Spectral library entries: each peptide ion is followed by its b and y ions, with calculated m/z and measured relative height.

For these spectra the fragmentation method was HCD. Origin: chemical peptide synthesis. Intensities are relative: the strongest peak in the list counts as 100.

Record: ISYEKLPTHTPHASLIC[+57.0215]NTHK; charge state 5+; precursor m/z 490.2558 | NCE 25
147.113, 32 <y1+>
201.123, 68 <b2+>
330.150, 8 <y5++>
394.201, 7 <y10+++>
426.552, 14 <y11+++>
443.234, 11 <y7++>
468.914, 11 <b12+++>
493.229, 10 <b4+>
499.262, 25 <y4+>
505.921, 13 <y13+++>
521.604, 17 <b14+++>
522.269, 22 <y9++>
539.604, 14 <y14+++>
559.298, 11 <b15+++>
571.955, 100 <y15+++>
590.798, 19 <y10++>
609.649, 15 <y16+++>
621.324, 34 <b5+>
639.325, 47 <y11++>
650.336, 27 <b17+++>
652.348, 31 <y17+++>
659.293, 46 <y5+>
695.362, 40 <y18+++>
738.386, 20 <b13++>
772.377, 14 <y6+>
781.902, 14 <b14++>

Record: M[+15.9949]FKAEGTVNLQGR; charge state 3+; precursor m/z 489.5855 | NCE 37
175.119, 50 <y1+>
232.140, 27 <y2+>
295.111, 7 <b2+>
360.199, 48 <y3+>
423.206, 10 <b3+>
473.283, 48 <y4+>
487.257, 10 <y9++>
494.243, 7 <b4+>
554.279, 3 <b10++>
587.326, 100 <y5+>
623.286, 7 <b5+>
680.307, 8 <b6+>
686.394, 13 <y6+>
781.355, 15 <b7+>
844.464, 2 <y8+>
880.423, 3 <b8+>
994.466, 2 <b9+>

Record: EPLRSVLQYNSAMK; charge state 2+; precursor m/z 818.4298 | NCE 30
147.113, 91 <y1+>
278.153, 52 <y2+>
349.190, 12 <y3+>
436.222, 16 <y4+>
644.338, 15 <b11++>
679.857, 13 <b12++>
713.329, 30 <y6+>
745.377, 12 <b13++>
753.909, 100 <y13++>
795.472, 17 <b7+>
923.531, 43 <b8+>
954.471, 9 <y8+>
1086.594, 53 <b9+>
1200.637, 15 <b10+>
1287.669, 11 <b11+>
1358.706, 46 <b12+>
1489.747, 27 <b13+>

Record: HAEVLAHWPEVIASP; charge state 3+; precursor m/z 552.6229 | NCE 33
116.071, 100 <y1+>
203.103, 34 <y2+>
209.103, 19 <b2+>
338.146, 3 <b3+>
379.701, 16 <b7++>
437.214, 5 <b4+>
472.741, 25 <b8++>
521.267, 9 <b9++>
550.298, 6 <b5+>
585.788, 71 <b10++>
621.336, 41 <b6+>
635.322, 97 <b11++>
691.864, 23 <b12++>
727.383, 9 <b13++>
758.394, 18 <b7+>
944.474, 28 <b8+>
1269.637, 6 <b11+>

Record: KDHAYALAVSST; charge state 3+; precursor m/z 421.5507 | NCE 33
120.066, 100 <y1+>
191.098, 2 <b3++>
207.098, 28 <y2+>
226.616, 3 <b4++>
244.129, 3 <b2+>
308.148, 11 <b5++>
343.666, 24 <b6++>
381.188, 16 <b3+>
393.198, 2 <y4+>
400.208, 41 <b7++>
435.727, 57 <b8++>
452.225, 22 <b4+>
485.261, 4 <b9++>
528.777, 1 <b10++>
615.289, 9 <b5+>
686.326, 30 <b6+>
799.410, 22 <b7+>
870.447, 46 <b8+>
969.515, 3 <b9+>

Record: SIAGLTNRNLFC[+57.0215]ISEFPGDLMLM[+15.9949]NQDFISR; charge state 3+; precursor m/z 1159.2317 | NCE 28
175.119, 37 <y1+>
201.123, 37 <b2+>
262.151, 38 <y2+>
272.160, 8 <b3+>
329.182, 10 <b4+>
375.235, 22 <y3+>
383.198, 19 <y6++>
520.796, 9 <b10++>
522.303, 45 <y4+>
594.330, 11 <b11++>
637.330, 20 <y5+>
674.346, 22 <b12++>
692.342, 7 <y11++>
765.389, 27 <y6+>
774.404, 11 <b14++>
813.458, 11 <b8+>
826.892, 100 <y14++>
879.432, 51 <y7+>
900.426, 33 <y15++>
912.459, 8 <b16++>
927.501, 13 <b9+>
989.496, 13 <b18++>
1026.467, 27 <y8+>
1040.585, 31 <b10+>
1047.010, 8 <b19++>
1103.552, 18 <b20++>
1139.551, 28 <y9+>
1187.653, 62 <b11+>
1270.592, 31 <y10+>
1347.684, 22 <b12+>
1383.676, 16 <y11+>
1460.768, 30 <b13+>
1477.696, 9 <b26++>
1498.703, 10 <y12+>
1547.800, 10 <b14+>
1555.724, 10 <y13+>
1652.777, 56 <y14+>
1676.842, 30 <b15+>
1823.911, 31 <b16+>

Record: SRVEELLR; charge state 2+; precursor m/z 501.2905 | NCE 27
175.119, 100 <y1+>
244.140, 17 <b2+>
288.203, 4 <y2+>
401.287, 45 <y3+>
472.251, 29 <b4+>
530.330, 36 <y4+>
601.294, 50 <b5+>
659.372, 30 <y5+>
714.378, 54 <b6+>
758.441, 72 <y6+>
827.462, 95 <b7+>